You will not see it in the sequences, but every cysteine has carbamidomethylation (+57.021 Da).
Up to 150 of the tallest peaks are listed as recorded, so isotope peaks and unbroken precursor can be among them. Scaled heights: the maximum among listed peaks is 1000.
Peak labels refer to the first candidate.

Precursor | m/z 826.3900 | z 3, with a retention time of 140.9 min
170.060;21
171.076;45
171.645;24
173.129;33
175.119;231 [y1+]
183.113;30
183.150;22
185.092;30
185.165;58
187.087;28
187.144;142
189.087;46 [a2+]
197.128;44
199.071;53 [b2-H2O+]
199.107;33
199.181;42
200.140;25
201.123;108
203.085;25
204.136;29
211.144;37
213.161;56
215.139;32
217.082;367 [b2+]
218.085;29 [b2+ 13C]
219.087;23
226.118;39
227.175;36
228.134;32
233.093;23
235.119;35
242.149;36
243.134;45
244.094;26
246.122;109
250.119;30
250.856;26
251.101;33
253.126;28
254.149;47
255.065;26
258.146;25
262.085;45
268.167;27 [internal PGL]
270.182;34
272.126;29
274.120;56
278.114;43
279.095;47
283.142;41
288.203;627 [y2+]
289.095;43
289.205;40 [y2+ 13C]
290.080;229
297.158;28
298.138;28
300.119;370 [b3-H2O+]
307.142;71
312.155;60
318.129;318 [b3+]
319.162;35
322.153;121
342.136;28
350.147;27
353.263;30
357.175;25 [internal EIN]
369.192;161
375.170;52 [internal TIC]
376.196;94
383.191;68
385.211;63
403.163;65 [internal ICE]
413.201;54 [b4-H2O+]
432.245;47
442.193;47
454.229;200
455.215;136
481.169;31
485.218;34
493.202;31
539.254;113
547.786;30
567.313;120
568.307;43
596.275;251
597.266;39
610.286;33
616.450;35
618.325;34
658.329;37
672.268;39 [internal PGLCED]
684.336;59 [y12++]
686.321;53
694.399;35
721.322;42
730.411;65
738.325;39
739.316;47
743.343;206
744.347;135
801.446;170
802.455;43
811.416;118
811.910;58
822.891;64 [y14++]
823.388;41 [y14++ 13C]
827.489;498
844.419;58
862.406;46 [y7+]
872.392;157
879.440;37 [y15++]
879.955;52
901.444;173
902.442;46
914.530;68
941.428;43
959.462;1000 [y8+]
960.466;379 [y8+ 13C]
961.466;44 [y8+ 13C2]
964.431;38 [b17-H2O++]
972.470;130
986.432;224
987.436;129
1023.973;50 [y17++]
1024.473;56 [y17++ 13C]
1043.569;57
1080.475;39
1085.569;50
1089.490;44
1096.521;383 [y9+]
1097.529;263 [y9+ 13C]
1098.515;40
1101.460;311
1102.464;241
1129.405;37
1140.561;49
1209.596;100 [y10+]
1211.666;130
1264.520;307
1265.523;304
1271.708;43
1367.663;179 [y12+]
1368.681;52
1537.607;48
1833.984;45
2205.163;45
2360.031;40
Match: TDTICEINYSAIHPGLCEDLR - very strong
Modifications: only the fixed ones; Elemental formula: C104H165N29O37S2; Theoretical neutral mass: 2476.1363 Da; Mass error: +4.8 ppm; Explained intensity: 37%; Bond coverage: 12 of 20; Protein match: Integrin beta-4 (ITGB4, P16144); Position in protein: 610-630; Residues the ladder does not order: T1-D2, C5-E6, N8-Y9, S10-A11, G15-D19

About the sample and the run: The biological source of the sample is Homo sapiens. Sample conditions: material: colon mucosa biopsy (sigmoid); clinical group: ulcerative colitis (non-inflamed tissue); method: nanoLC C18, Q Exactive Plus, positive DDA, label-free. Fragment ions were generated by HCD.